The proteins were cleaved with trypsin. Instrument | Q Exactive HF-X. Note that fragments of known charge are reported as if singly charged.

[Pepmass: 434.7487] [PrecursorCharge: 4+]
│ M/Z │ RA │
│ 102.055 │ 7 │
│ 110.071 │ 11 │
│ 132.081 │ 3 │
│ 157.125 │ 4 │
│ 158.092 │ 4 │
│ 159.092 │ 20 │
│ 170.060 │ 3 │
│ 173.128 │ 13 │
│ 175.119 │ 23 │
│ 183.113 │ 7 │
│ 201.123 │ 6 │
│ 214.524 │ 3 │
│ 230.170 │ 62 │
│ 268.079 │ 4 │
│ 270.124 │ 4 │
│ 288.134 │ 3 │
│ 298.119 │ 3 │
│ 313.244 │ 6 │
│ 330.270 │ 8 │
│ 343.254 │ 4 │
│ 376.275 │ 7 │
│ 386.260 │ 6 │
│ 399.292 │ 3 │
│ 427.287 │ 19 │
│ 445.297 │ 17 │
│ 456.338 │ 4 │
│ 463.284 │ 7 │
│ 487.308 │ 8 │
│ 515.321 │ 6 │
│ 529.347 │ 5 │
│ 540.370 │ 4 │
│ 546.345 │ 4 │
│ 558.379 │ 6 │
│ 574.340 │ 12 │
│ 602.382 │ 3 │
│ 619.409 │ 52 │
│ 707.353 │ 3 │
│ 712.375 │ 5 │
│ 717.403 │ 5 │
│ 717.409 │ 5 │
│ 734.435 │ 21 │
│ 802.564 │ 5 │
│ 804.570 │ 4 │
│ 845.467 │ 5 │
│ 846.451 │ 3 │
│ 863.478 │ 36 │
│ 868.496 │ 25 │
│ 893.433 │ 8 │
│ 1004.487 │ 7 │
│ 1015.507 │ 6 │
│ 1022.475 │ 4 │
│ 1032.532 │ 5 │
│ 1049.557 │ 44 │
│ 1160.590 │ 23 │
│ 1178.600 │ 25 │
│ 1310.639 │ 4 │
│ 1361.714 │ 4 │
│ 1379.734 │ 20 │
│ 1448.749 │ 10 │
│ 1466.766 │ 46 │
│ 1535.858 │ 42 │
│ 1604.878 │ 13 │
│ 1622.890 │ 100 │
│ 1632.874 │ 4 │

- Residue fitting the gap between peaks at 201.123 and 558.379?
  Subtraction gives 357.256, which matches the residue mass of lysine (K) with a TMT 6/10/11-plex tag (357.258).

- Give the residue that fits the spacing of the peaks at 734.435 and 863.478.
  Gap 129.043: glutamate (E), residue mass 129.043.

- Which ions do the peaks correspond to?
  175.119	y1+
619.409	y3+
734.435	y4+
863.478	y5+
1049.557	y6+
1178.600	y7+
1535.858	y8+
1622.890	y9+
201.123	b2+
558.379	b3+
158.092	y1-NH3+
602.382	y3-NH3+
717.409	y4-NH3+
845.467	y5-H2O+
846.451	y5-NH3+
1032.532	y6-NH3+
1160.590	y7-H2O+
1604.878	y9-H2O+
183.113	b2-H2O+
540.370	b3-H2O+
173.128	a2+
868.496	precursor++
427.287	internal-SK[+229.1629]-H2O
445.297	internal-SK[+229.1629]
487.308	internal-K[+229.1629]E
574.340	internal-SK[+229.1629]E
102.055	Imm-E
159.092	Imm-W
230.170	tag ion

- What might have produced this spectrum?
  LSK[+229.1629]EWEDSK[+229.1629]R
Confidence: very high

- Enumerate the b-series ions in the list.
  b2 and b3.